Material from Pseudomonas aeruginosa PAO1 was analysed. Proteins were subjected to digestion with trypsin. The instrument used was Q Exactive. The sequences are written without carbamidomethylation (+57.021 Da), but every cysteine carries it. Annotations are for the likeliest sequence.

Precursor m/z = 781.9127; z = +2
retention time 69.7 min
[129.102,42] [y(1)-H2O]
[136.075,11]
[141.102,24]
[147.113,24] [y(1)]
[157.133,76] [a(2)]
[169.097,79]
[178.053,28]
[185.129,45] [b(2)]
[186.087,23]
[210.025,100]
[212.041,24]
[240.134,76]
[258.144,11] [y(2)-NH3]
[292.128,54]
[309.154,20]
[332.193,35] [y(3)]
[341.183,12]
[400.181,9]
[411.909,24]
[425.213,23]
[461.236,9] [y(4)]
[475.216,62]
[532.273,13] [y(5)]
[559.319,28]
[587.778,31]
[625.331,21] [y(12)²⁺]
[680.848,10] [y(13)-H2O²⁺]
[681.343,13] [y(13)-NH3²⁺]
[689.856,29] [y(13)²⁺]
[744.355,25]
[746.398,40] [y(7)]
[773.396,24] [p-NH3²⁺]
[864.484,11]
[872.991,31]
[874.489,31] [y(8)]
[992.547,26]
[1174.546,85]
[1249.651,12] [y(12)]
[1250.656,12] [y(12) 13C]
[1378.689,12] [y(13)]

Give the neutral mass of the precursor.
The expression (m/z − 1.00728) × 2 evaluates to 1561.811 Da.

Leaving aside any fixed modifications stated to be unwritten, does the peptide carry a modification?
No, nothing to report.

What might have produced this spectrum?
1) AIEGNGFKTLAEGQK | 99%